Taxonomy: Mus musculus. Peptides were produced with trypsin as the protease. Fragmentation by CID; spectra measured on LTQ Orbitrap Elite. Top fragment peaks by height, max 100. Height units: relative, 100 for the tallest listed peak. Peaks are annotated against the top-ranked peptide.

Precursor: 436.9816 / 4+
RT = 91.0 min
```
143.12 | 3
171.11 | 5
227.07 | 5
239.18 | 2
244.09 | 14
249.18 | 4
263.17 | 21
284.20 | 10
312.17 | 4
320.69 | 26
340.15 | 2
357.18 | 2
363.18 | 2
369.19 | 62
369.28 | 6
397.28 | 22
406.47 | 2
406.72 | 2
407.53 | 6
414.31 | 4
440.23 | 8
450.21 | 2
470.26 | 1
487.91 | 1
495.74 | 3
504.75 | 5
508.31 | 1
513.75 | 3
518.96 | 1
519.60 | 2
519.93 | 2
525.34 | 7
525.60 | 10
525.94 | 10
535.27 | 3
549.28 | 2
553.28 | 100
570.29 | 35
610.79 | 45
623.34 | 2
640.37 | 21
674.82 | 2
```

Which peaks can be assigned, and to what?
440.23: y6++ | 504.75: y7++ +E | 553.28: y8++ +P | 369.19: y8+++ | 610.79: y9++ +D | 407.53: y9+++ | 674.82: y10++ +Q | 450.21: y10+++ | 487.91: y11+++ +L | 525.60: y12+++ +L | 549.28: y13+++ +A | 171.11: b2+ +VA | 284.20: b3+ +L | 397.28: b4+ +L | 525.34: b5+ +Q | 640.37: b6+ +D | 495.74: y7-H2O++ | 508.31: b5-NH3+ | 623.34: b6-NH3+ | 143.12: a2+ | 244.09: int. QD | 357.18: int. LQD | 470.26: int. LLQD | 525.94: y12+++ isotope

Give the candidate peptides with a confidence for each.
1. VALLQDPEFYEHRK, 99%